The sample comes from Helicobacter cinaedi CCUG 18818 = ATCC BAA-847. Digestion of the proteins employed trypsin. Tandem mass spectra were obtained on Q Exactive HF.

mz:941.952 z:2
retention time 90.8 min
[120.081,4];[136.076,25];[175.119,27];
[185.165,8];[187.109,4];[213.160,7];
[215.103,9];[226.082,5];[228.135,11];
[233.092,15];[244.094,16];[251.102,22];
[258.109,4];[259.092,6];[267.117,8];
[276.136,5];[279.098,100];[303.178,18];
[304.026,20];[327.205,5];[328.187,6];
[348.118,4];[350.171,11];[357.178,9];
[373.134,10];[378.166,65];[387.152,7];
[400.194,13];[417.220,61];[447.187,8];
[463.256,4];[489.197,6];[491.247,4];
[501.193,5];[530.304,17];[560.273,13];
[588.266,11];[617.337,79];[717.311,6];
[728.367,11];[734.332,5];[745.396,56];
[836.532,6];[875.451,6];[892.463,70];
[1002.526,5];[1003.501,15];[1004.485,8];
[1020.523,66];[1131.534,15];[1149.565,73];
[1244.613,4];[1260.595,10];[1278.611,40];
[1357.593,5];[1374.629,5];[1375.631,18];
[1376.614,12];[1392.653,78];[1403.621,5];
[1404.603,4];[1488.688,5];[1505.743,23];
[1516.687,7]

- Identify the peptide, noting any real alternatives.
  #1 YDVLNEEQFQSINQR, secure, 99%

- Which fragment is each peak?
  120.081 (Imm-F) | 136.076 (Imm-Y) | 175.119 (y1) | 185.165 (int VL-CO) | 187.109 (int DV-CO) | 213.160 (int VL) | 215.103 (int DV) | 226.082 (int NE-H2O) | 228.135 (int LN) | 244.094 (int NE) | 251.102 (a2) | 258.109 (int EQ) | 259.092 (int EE) | 276.136 (int QF) | 279.098 (b2) | 303.178 (y2) | 327.205 (int VLN) | 328.187 (int DVL) | 350.171 (a3) | 357.178 (int LNE) | 373.134 (int NEE) | 378.166 (b3) | 387.152 (int EEQ) | 400.194 (y3-NH3) | 417.220 (y3) | 463.256 (a4) | 491.247 (b4) | 501.193 (int NEEQ) | 530.304 (y4) | 588.266 (b5-NH3) | 617.337 (y5) | 717.311 (b6-NH3) | 728.367 (y6-NH3) | 734.332 (b6) | 745.396 (y6) | 892.463 (y7) | 1003.501 (y8-NH3) | 1020.523 (y8) | 1149.565 (y9) | 1260.595 (y10-H2O) | 1278.611 (y10) | 1374.629 (y11-H2O) | 1375.631 (y11-NH3) | 1392.653 (y11) | 1505.743 (y12)

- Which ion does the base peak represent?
  m/z 279.098 is due to b2, that is, the first 2 residues (YD), charge 1+.